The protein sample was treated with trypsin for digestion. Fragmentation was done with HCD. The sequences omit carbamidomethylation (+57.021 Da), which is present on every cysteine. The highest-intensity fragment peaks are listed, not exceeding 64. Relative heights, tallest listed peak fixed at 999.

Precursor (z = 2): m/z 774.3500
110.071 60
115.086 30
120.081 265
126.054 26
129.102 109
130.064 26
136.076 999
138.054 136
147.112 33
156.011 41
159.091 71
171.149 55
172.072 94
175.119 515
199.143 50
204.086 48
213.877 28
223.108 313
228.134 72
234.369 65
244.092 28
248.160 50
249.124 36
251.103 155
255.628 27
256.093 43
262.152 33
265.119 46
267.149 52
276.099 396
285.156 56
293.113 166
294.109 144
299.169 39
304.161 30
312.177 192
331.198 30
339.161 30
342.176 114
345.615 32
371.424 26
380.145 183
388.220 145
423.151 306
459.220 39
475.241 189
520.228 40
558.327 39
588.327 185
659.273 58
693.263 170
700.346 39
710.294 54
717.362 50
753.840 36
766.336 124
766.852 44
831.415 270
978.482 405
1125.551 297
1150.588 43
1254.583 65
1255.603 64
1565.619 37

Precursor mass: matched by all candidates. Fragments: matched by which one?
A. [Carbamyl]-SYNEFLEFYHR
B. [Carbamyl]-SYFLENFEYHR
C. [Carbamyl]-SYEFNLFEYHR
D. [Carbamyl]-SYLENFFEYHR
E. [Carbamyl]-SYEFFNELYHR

[Carbamyl]-SYEFFNELYHR, labeled E. b and y ions matched to peaks: 5 for A, 5 for B, 8 for C, 5 for D and 11 for E.

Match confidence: very high, 99%
Labelled peaks: 136.076 is immonium Y; 175.119 is y1; 978.482 is y7; 276.099 is b2-H2O; 423.151 is b3; 1125.551 is y8; 831.415 is y6; 120.081 is immonium F; 312.177 is y2; 475.241 is y3; 588.327 is y4; 293.113 is internal YE; 294.109 is b2; 1254.583 is y9; 110.071 is immonium H; 717.362 is y5; 265.119 is internal YE-CO; 700.346 is y5-NH3; 244.092 is internal NE